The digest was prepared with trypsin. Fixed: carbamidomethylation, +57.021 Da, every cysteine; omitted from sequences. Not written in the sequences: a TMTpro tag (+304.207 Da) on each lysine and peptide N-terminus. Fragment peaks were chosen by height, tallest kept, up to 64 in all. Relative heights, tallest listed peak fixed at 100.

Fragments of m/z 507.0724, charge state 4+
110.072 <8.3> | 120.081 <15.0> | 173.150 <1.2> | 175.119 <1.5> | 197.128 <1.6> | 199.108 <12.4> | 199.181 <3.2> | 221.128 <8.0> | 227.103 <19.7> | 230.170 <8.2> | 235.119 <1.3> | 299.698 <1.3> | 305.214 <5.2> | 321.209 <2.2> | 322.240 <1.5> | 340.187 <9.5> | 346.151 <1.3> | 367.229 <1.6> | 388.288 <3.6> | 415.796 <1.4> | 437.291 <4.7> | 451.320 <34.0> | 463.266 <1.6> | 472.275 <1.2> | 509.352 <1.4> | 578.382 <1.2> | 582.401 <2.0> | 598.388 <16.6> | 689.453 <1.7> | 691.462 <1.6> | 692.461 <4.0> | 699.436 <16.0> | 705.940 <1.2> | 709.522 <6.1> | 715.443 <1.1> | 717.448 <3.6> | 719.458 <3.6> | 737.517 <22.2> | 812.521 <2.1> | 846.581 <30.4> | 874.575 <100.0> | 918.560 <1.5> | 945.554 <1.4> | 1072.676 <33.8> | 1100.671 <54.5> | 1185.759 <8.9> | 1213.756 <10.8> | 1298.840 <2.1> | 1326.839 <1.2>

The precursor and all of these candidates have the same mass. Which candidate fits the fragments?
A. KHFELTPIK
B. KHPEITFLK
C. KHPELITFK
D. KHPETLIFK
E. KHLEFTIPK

Option C: KHPELITFK. Match counts for b and y ions: 3 for A, 6 for B, 10 for C, 6 for D and 3 for E.

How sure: almost certain
Ions assigned: b2 874.575 | b4 1100.671 | y1 451.320 | a4 1072.676 | a2 846.581 | b1 737.517 | internal-PE 227.103 | y2 598.388 | y3 699.436 | imm(F) 120.081 | internal-PE-28 199.108 | b5 1213.756 | internal-PEL 340.187 | a5 1185.759 | imm(H) 110.072 | a1 709.522 | cleaved tag 305.214 | a6 1298.840 | y4 812.521 | internal-HP 235.119 | y2^2 299.698 | b6 1326.839 | b7-17^2 705.940